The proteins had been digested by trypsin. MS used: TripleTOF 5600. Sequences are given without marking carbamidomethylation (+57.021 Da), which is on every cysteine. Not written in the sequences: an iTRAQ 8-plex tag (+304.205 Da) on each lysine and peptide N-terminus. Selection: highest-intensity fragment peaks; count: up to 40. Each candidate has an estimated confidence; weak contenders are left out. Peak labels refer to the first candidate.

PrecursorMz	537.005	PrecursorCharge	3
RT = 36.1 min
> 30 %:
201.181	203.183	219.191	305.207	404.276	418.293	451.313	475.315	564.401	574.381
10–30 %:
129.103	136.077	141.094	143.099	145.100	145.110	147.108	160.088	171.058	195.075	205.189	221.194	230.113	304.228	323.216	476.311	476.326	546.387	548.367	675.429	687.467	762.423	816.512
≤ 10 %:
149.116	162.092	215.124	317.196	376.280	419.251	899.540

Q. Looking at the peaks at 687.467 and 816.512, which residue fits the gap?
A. The separation is 129.045, consistent with glutamate (E) at residue mass 129.043.

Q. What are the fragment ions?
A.
230.113,TQ internal
376.280,a(1)+
404.276,b(1)+
451.313,y(1)+
475.315,b(2)+
546.387,a(3)+
564.401,y(2)+
574.381,b(3)+
675.429,y(3)-NH3+
687.467,b(4)+
816.512,b(5)+
899.540,b(6)-H2O+

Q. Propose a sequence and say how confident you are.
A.
1) VAVLETQLK (confidence 0.99)